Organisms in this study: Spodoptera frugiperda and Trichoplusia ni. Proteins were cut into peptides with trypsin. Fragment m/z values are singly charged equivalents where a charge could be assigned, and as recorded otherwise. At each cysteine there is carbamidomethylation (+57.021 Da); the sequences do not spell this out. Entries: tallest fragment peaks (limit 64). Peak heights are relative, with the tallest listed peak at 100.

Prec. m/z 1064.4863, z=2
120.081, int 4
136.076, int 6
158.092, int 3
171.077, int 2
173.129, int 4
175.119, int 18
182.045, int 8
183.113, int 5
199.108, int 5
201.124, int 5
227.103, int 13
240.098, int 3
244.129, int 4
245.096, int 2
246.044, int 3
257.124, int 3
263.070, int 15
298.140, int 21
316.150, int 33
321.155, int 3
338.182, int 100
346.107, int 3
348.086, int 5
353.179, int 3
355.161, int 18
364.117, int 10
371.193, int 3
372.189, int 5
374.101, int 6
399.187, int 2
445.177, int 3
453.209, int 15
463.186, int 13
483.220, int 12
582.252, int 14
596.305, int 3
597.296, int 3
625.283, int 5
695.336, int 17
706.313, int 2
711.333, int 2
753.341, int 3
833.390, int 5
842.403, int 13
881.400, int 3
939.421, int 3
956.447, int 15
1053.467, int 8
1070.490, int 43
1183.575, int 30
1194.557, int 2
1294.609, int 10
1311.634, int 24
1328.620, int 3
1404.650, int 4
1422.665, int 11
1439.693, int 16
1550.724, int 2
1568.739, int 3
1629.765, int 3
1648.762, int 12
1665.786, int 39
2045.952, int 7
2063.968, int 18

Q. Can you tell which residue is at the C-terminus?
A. It is arginine (R).

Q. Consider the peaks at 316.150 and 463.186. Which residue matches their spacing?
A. The residue mass of methionine (M) with oxidation is 147.035, which matches the gap of 147.036.

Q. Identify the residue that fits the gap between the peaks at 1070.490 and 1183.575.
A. gap=113.085; residue=leucine or isoleucine (L/I); residue mass=113.084

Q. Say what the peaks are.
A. y1 at 175.119 | y2 at 338.182 | y3 at 453.209 | y4 at 582.252 | y5 at 695.336 | y6 at 842.403 | y7 at 956.447 | y8 at 1070.490 | y9 at 1183.575 | y10 at 1311.634 | y11 at 1439.693 | y12 at 1568.739 | y13 at 1665.786 | y13 2+ at 833.390 | b2 at 201.124 | b3 at 316.150 | b4 at 463.186 | y1-NH3 at 158.092 | y2-NH3 at 321.155 | y7-NH3 at 939.421 | y8-NH3 at 1053.467 | y10-NH3 at 1294.609 | y11-NH3 at 1422.665 | y12-H2O at 1550.724 | y13-NH3 at 1648.762 | b2-H2O at 183.113 | b3-H2O at 298.140 | b4-CH4SO at 399.187 | b4-H2O at 445.177 | b6-CH4SO at 625.283 | b7-CH4SO at 753.341 | b8-CH4SO at 881.400 | a2 at 173.129 | PE-CO internal at 199.108 | PE internal at 227.103 | M(ox)P internal at 245.096 | QQ internal at 257.124 | DM(ox) internal at 263.070 | TDM(ox)-H2O internal at 346.107 | PEQ internal at 355.161 | TDM(ox) internal at 364.117 | PEQQ internal at 483.220 | PEQQI internal at 596.305 | imm F at 120.081 | imm Y at 136.076

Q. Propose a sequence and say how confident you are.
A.
* VTDM(ox)PEQQINNFLEDYR 0.99

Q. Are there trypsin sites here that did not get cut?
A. Missed cleavages: none.